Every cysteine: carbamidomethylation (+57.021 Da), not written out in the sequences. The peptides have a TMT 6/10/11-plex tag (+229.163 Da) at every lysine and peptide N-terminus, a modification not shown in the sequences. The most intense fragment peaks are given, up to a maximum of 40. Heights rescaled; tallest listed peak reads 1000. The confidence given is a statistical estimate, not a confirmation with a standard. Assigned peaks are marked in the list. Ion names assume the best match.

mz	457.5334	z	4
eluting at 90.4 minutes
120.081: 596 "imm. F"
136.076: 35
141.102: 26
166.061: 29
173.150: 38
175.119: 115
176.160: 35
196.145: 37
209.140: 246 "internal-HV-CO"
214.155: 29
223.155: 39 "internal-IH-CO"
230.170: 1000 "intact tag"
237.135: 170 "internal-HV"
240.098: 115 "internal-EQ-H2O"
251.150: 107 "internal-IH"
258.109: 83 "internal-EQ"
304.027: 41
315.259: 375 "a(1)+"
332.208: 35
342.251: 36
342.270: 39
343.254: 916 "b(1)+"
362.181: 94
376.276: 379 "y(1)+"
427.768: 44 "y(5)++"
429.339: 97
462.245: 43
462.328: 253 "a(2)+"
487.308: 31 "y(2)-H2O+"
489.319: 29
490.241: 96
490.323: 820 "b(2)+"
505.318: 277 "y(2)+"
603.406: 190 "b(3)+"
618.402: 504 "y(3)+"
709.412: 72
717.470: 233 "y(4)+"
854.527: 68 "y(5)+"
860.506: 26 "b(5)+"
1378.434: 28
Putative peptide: LFLEQIHVLEK, 99%
Mods: only the fixed ones
Chemical formula: C81[13C]8H145N17[15N]2O21
Monoisotopic mass: 1826.1072 Da
Bonds covered: 9 of 10
Neutral mass: 1826.104 Da

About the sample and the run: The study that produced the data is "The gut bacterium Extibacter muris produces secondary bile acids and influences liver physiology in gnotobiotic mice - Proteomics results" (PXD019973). In terms of species, the sample is from Mus musculus. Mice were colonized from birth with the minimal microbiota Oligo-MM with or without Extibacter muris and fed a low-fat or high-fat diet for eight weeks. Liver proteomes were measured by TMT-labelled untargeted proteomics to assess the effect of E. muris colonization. Sample details: material: liver. Cleaved with trypsin. What were the spectra measured on? Q Exactive HF.